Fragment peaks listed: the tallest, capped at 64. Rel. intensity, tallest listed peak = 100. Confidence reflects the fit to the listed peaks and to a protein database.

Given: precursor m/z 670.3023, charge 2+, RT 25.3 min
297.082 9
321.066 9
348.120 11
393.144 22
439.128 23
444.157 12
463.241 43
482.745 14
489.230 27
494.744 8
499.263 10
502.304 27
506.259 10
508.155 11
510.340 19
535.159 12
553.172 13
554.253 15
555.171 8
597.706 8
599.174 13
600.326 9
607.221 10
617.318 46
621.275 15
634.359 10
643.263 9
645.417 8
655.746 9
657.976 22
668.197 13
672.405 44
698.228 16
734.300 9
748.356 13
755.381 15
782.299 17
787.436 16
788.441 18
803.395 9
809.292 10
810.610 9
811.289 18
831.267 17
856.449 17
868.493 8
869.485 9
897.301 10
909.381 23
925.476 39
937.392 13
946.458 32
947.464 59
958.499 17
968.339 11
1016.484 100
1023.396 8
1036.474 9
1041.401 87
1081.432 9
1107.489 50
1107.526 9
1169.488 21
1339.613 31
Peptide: AVKPIYDC[Carbamidomethyl]C[Carbamidomethyl]VD [secure]
Modifications: carbamidomethylation on C8 and carbamidomethylation on C9
Chemical formula: C57H90N14O19S2
Explained intensity: 37%
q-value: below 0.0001
From protein: YdcF-like family protein (CCNA_02301, A0A0H3C9H1)
Protein positions: 86-96
Neutral mass: 1338.590 Da
Cleavage: one end was not made by the enzyme
Order not shown by the fragments: A1-V2, P4-I5, V10-D11
Explained peaks: y3 at 393.14 | int. YDC[Carbamidomethyl] at 439.13 | int. PIYD at 489.23 | int. KPIY at 502.30 | y4-H2O at 535.16 | y4 at 553.17 | b9²⁺ at 554.25 | y5 at 668.20 | b6 at 672.41 | b7 at 787.44 | int. PIYDC[Carbamidomethyl]C[Carbamidomethyl] at 809.29 | y6 at 831.27 | b8 at 947.46 | y8-H2O at 1023.40 | y8 at 1041.40 | b9 at 1107.49 | y9 at 1169.49

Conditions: Taxonomy: Caulobacter vibrioides NA1000. Sample details: strain: NA1000; medium: PYE. enzyme=trypsin. Spectra from timsTOF Pro.